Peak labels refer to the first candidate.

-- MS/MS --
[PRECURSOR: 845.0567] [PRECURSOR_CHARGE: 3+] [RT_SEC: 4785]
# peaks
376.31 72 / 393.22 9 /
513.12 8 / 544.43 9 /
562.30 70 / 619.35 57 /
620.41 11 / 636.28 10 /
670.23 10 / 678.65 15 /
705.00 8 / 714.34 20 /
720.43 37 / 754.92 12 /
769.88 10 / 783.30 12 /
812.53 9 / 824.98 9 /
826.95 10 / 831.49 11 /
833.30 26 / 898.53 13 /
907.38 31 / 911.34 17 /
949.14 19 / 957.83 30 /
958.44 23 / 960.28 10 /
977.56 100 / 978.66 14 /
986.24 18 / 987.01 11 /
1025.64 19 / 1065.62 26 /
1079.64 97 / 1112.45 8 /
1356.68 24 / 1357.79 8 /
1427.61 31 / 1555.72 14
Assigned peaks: b15-H2O(2+) at 977.56, b16(2+) at 1079.64, y1 at 376.31, y2 at 562.30, y3 at 619.35, y4 at 720.43, b13(2+) at 907.38, b10 at 1427.61, b14(2+) at 957.83, b9 at 1356.68, b10(2+) at 714.34, b6 at 1025.64, b15(2+) at 986.24, b5 at 911.34, b9(2+) at 678.65, b11 at 1555.72, b13-H2O(2+) at 898.53, b4 at 783.30, y11(2+) at 754.92, y3 13C at 620.41, y5-H2O at 831.49, b3 at 636.28, y2-H2O at 544.43, b1 at 393.22, b7 at 1112.45, b9 13C at 1357.79
Peptide candidates:
- (+229.16)-YNEM(+15.99)QNSDEAQEETGWK(+229.16) 99%
Modifications: a TMT 6/10/11-plex tag on the N-terminus, oxidation on M4 and a TMT 6/10/11-plex tag on K17
Theoretical neutral mass: 2532.1480 Da
Error: +0.1 ppm
Cleavages seen: 13 of 16
Protein match: Transmembrane 9 superfamily member (PAPYR_7008, A0ABQ8UI02)
Position in protein: 333-349
Measured neutral mass: 2532.148 Da
Residues whose order the peaks leave open: N2-E3, D8-E9

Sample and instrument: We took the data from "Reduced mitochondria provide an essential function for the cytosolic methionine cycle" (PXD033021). In terms of species, the sample is from Paratrimastix pyriformis. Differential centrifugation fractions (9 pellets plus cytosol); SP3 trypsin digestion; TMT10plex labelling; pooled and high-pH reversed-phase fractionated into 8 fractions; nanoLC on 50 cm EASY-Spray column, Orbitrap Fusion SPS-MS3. Sample details: material: cells; tmt channels: differential centrifugation subcellular fractions (LOPIT). Peptides were produced with trypsin as the protease. Fragmentation: CID; instrument: Orbitrap Fusion. Fragments were measured at unit resolution, so match them within 0.5 m/z.